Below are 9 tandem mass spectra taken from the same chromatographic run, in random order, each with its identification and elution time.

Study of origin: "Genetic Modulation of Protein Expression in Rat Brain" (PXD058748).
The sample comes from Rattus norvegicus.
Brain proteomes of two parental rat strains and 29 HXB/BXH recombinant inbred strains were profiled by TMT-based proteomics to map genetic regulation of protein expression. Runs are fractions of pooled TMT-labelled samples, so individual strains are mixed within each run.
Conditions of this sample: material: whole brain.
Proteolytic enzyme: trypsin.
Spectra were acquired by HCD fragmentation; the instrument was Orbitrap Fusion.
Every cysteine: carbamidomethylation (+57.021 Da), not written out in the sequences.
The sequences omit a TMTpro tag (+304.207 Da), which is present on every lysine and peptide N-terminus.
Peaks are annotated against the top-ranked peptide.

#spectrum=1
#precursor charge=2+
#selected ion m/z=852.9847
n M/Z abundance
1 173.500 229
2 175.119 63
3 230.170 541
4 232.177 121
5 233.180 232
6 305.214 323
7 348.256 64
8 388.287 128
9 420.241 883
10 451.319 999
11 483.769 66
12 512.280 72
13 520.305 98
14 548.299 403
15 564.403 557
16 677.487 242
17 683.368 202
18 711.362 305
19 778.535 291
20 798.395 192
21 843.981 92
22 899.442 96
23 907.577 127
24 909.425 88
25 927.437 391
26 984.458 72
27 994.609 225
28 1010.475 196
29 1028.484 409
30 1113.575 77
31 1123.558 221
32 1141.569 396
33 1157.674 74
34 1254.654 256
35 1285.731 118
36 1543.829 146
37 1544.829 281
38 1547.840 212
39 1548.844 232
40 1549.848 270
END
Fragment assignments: [(451.319, "y1"), (420.241, "b1"), (564.403, "y2"), (1028.484, "b6"), (548.299, "b2"), (1141.569, "b7"), (927.437, "b5"), (305.214, "intact tag"), (711.362, "b3"), (778.535, "y4"), (1254.654, "b8"), (677.487, "y3"), (994.609, "y6"), (1123.558, "b7-H2O"), (683.368, "a3"), (1010.475, "b6-H2O"), (798.395, "b4"), (907.577, "y5"), (1285.731, "y8"), (520.305, "a2"), (899.442, "a5"), (843.981, "parent-H2O(2+)"), (909.425, "b5-H2O"), (1113.575, "a7"), (1157.674, "y7")]
Peptide: DQYSETLLK (prob. 99%)
RT: 54.7 min

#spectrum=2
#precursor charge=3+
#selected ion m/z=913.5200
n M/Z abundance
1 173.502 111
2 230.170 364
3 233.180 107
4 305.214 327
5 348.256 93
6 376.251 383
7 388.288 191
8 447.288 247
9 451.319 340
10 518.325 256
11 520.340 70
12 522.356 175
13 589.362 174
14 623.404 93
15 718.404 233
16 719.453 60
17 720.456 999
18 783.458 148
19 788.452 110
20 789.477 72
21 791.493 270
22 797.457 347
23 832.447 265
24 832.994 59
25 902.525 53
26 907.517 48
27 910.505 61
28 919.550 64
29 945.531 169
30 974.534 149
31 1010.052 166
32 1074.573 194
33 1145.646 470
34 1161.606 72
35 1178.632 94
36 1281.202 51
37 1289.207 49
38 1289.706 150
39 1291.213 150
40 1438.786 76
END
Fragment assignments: [(720.456, "y4"), (1145.646, "y8"), (376.251, "b1"), (797.457, "b10(2+)"), (451.319, "y1"), (305.214, "intact tag"), (791.493, "y5"), (832.447, "b6"), (518.325, "b3"), (447.288, "b2"), (718.404, "b5"), (1074.573, "b8"), (522.356, "y2"), (589.362, "b4"), (945.531, "b7"), (1010.052, "b14(2+)"), (974.534, "b13(2+)"), (788.452, "b10-H2O(2+)"), (348.256, "a1"), (623.404, "y3"), (1161.606, "b9"), (789.477, "y9(2+)"), (520.340, "int SK"), (919.550, "y6"), (910.505, "b12(2+)"), (832.994, "y10(2+)"), (902.525, "y6-NH3"), (907.517, "parent-H2O(3+)")]
Peptide: AAAAENLESKPEQAPTAK (prob. 99%)
RT: 43.7 min

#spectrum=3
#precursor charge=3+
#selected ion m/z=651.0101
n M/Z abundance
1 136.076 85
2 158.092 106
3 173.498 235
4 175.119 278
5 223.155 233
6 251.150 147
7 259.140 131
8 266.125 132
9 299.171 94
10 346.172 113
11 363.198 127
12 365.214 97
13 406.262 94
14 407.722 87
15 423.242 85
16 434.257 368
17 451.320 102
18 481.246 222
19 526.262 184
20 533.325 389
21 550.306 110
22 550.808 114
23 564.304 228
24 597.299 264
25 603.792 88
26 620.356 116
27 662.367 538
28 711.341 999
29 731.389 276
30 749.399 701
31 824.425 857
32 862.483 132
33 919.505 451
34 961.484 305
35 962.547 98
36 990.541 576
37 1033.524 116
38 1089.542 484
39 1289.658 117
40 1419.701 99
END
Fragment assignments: [(711.341, "y6"), (824.425, "y7"), (749.399, "b4"), (990.541, "b7"), (662.367, "b3"), (1089.542, "y10"), (919.505, "b6"), (533.325, "b2"), (434.257, "b1"), (961.484, "y8"), (175.119, "y1"), (731.389, "b4-H2O"), (597.299, "y5"), (223.155, "int HL-CO"), (564.304, "b8(2+)"), (481.246, "y8(2+)"), (526.262, "y4"), (251.150, "int HL"), (266.125, "int GAH"), (862.483, "b5"), (259.140, "y2-NH3"), (363.198, "y3"), (1289.658, "y12"), (346.172, "y3-NH3"), (158.092, "y1-NH3"), (962.547, "a7"), (406.262, "a1"), (299.171, "int LNA"), (136.076, "imm Y")]
Peptide: EVESIGAHLNAYSTR (prob. 99%)
RT: 52.5 min

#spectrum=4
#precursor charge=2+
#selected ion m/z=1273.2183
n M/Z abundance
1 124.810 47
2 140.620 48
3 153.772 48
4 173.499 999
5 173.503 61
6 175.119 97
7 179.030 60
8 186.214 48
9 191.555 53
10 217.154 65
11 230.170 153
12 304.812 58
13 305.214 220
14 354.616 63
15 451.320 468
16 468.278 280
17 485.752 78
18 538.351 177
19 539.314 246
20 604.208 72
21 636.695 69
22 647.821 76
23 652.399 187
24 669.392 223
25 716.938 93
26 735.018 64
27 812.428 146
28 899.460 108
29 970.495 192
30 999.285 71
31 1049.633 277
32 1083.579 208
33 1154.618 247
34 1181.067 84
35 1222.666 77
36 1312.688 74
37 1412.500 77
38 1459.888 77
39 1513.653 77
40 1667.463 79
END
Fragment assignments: [(451.320, "y1"), (468.278, "b1"), (1049.633, "y7"), (1154.618, "b8"), (539.314, "b2"), (669.392, "y3"), (305.214, "intact tag"), (1083.579, "b7"), (970.495, "b6"), (652.399, "b3"), (538.351, "y2"), (812.428, "b4"), (899.460, "b5"), (1312.688, "b10")]
Peptide: YAICSALAASALPALVMSK (prob. 99%)
RT: 99.7 min

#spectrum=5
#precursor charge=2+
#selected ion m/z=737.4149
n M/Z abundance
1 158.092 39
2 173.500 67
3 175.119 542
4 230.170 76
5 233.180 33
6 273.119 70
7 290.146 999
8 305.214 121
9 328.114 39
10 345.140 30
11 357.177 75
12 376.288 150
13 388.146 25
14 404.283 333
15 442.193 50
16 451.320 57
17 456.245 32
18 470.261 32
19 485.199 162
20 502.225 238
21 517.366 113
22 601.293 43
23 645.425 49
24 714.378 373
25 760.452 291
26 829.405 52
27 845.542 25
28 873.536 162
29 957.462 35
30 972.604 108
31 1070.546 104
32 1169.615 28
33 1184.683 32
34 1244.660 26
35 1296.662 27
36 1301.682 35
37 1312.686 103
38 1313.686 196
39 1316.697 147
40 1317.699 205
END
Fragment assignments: [(290.146, "y2"), (175.119, "y1"), (714.378, "y6"), (404.283, "b1"), (760.452, "b4"), (502.225, "y4"), (485.199, "y4-NH3"), (873.536, "b5"), (376.288, "a1"), (305.214, "intact tag"), (517.366, "b2"), (972.604, "b6"), (1070.546, "y9"), (357.177, "int LQD"), (273.119, "y2-NH3"), (829.405, "y7"), (645.425, "b3"), (601.293, "y5"), (158.092, "y1-NH3"), (328.114, "int PDD"), (957.462, "y8"), (1184.683, "b8"), (470.261, "int LQDL"), (456.245, "int QDLV"), (388.146, "y3-NH3"), (845.542, "a5")]
Peptide: VLQDLVPDDR (prob. 99%)
RT: 75.9 min

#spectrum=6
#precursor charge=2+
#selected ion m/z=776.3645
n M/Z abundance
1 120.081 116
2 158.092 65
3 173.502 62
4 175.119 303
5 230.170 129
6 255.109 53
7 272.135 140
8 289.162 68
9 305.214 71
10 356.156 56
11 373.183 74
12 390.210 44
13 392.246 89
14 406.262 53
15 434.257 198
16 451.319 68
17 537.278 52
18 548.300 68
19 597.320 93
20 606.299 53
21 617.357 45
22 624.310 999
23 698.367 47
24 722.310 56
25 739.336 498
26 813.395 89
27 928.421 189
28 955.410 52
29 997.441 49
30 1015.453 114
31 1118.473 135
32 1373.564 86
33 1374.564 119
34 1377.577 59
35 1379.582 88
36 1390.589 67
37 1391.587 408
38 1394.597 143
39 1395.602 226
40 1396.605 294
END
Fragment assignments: [(624.310, "y5"), (739.336, "y6"), (175.119, "y1"), (434.257, "b1"), (928.421, "b5"), (272.135, "y2-NH3"), (1118.473, "y9"), (120.081, "imm F"), (1015.453, "b6"), (597.320, "b2"), (813.395, "b4"), (373.183, "y3-NH3"), (305.214, "intact tag"), (289.162, "y2"), (158.092, "y1-NH3"), (722.310, "y6-NH3"), (406.262, "a1"), (606.299, "y5-H2O"), (537.278, "y4"), (955.410, "y8"), (997.441, "b6-H2O"), (698.367, "b3"), (390.210, "y3")]
Peptide: EYTDDSFTNR (prob. 99%)
RT: 27.4 min

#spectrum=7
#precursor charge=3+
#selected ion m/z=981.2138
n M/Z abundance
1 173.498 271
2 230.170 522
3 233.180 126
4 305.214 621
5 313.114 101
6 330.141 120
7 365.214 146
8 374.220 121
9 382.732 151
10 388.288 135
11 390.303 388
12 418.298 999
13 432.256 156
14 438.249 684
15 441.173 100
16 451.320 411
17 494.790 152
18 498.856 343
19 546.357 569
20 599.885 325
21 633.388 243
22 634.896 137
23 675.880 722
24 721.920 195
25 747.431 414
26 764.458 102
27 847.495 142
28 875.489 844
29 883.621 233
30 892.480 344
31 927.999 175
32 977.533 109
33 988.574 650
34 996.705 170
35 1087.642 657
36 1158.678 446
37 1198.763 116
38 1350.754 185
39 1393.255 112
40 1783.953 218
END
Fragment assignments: [(418.298, "b1"), (875.489, "b5"), (1087.642, "b7"), (988.574, "b6"), (305.214, "intact tag"), (546.357, "b2"), (1158.678, "b8"), (747.431, "b4"), (451.320, "y1"), (390.303, "a1"), (892.480, "y10(2+)"), (498.856, "y3(2+)"), (599.885, "y5(2+)"), (633.388, "b3"), (883.621, "y2"), (1783.953, "y10"), (721.920, "y7(2+)"), (927.999, "y11(2+)"), (996.705, "y3"), (847.495, "a5"), (330.141, "int QSN"), (1198.763, "y5"), (977.533, "y12(2+)")]
Peptide: IQSNQLVAPEDEDSDIKK (prob. 99%)
RT: 58.9 min

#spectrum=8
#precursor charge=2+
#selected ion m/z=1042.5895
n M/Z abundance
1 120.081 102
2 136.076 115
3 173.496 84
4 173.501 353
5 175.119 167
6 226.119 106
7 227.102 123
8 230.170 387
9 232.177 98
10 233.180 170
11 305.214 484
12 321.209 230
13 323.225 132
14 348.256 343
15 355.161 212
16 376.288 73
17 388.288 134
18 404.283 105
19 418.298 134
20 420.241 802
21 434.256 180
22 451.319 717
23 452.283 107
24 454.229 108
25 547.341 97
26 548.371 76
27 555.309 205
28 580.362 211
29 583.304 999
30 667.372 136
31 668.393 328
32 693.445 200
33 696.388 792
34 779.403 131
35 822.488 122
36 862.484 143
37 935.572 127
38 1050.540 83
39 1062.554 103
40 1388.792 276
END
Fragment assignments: [(583.304, "b2"), (420.241, "b1"), (696.388, "b3"), (451.319, "y1"), (305.214, "intact tag"), (668.393, "a3"), (1388.792, "y10"), (355.161, "int PGAE"), (580.362, "y2"), (555.309, "a2"), (693.445, "y3"), (935.572, "y5"), (822.488, "y4"), (136.076, "imm Y"), (454.229, "int PGAEV"), (226.119, "int PGA"), (1050.540, "b7")]
Peptide: DYIPGAEVLELEK (prob. 99%)
RT: 92.2 min

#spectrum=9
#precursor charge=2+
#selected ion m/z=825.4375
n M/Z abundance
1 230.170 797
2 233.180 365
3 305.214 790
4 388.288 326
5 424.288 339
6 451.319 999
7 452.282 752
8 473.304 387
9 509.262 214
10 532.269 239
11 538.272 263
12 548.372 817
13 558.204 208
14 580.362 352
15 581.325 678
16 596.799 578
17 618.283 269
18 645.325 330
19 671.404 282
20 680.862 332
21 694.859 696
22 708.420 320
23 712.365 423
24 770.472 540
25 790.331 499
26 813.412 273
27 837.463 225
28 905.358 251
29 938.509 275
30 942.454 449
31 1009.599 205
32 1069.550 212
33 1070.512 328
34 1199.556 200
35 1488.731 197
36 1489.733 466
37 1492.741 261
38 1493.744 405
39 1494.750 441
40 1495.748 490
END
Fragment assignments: [(451.319, "y1"), (305.214, "intact tag"), (452.282, "b1"), (581.325, "b2"), (942.454, "b5"), (712.365, "b3"), (580.362, "y2"), (424.288, "a1"), (1070.512, "b6"), (708.420, "y3"), (938.509, "y5"), (813.412, "b4"), (837.463, "y4"), (1069.550, "y6"), (1199.556, "b7")]
Peptide: FEMTEQEK (prob. 99%)
RT: 46.3 min